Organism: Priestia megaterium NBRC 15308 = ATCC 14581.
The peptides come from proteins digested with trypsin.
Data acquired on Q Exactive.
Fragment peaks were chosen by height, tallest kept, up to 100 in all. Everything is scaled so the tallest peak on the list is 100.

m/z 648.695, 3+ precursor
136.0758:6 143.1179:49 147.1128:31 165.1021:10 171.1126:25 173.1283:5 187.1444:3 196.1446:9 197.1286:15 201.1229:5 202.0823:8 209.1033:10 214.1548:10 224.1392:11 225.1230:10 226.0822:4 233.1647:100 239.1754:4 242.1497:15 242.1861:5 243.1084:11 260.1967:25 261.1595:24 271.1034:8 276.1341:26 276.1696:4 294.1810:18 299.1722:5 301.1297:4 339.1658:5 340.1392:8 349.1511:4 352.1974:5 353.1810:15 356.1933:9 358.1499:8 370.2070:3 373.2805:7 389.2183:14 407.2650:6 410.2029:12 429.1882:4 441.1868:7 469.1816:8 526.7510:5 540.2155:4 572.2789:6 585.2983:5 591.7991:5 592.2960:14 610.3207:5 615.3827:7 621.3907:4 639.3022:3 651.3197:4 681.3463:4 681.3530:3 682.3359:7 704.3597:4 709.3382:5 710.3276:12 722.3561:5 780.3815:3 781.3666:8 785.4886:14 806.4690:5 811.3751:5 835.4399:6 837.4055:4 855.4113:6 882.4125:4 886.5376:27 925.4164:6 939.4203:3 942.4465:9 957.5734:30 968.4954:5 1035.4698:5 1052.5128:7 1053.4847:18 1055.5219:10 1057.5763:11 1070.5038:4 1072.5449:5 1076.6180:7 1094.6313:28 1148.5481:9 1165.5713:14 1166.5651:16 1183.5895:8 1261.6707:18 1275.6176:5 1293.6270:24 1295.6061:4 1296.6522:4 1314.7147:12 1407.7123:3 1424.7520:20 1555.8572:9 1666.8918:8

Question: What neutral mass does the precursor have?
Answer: The expression (m/z − 1.00728) × 3 evaluates to 1943.063 Da.

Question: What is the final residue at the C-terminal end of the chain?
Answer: K (lysine).

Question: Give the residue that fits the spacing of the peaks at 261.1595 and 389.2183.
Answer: The distance between the peaks is 128.0588, which fits the residue mass of glutamine (Q), 128.0586.

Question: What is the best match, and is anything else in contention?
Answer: LFQLQGYHATGLNQIIK
Reliability: very strong, 99%
Competing matches: none in contention

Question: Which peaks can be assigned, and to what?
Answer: 136.08 -> Imm-Y | 147.11 -> y1 | 187.14 -> y3^2+ | 233.16 -> a2 | 242.19 -> y2-18 | 260.20 -> y2 | 261.16 -> b2 | 299.17 -> int LQG | 349.15 -> int QGY | 356.19 -> int LNQ | 358.15 -> int GYH | 370.21 -> int QLQ | 373.28 -> y3 | 389.22 -> b3 | 429.19 -> int GYHA | 615.38 -> y5 | 785.49 -> y7 | 886.54 -> y8 | 957.57 -> y9 | 1076.62 -> y10-18 | 1094.63 -> y10 | 1314.71 -> y12 | 1424.75 -> y13-18 | 1555.86 -> y14

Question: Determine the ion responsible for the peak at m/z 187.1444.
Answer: mz=187.1444; ion=y3^2+; description=the last 3 residues (IIK), charge 2+

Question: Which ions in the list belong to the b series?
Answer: b2 and b3.

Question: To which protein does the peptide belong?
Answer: Uncharacterized protein (BG04_869, A0A0B6ATW5), residues 17 to 33.

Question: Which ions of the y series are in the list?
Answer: y1, y2, y3, y5, y7, y8, y9, y10, y12 and y14.